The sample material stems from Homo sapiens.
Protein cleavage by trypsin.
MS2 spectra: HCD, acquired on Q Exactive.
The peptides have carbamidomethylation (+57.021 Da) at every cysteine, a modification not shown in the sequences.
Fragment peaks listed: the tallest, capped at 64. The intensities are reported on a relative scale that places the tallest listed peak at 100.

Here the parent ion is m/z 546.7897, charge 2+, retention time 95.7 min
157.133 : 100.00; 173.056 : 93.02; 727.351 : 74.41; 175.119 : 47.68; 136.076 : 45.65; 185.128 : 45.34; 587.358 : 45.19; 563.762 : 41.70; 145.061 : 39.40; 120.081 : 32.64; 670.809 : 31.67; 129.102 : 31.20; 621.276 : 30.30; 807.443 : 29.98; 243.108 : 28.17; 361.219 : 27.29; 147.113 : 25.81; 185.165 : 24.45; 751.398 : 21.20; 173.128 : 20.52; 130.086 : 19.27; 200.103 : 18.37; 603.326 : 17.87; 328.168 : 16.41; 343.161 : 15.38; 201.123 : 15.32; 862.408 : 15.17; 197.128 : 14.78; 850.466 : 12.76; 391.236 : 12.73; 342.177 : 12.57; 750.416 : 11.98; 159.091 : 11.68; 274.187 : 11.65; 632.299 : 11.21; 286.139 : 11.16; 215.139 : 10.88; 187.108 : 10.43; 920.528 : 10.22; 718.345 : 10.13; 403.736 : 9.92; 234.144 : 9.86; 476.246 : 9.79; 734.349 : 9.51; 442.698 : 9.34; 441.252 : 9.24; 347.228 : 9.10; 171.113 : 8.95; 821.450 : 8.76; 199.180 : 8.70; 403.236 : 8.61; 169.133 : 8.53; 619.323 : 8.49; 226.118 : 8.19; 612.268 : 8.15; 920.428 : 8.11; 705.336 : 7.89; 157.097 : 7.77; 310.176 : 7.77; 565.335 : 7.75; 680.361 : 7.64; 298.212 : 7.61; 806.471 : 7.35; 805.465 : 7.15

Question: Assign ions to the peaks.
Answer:
129.102: y1-H2O+
130.086: y1-NH3+
136.076: immonium Y
145.061: a1+
147.113: y1+
173.056: b1+
286.139: b2+
328.168: int. PVM
343.161: b3+
391.236: y3+
441.252: int. PVMI
587.358: y5+
750.416: y6+
807.443: y7+
920.528: y8+

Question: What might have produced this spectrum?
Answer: {"[+43.0058]-EIGYPVMIK": "fairly high"}

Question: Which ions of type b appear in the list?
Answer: b1, b2 and b3.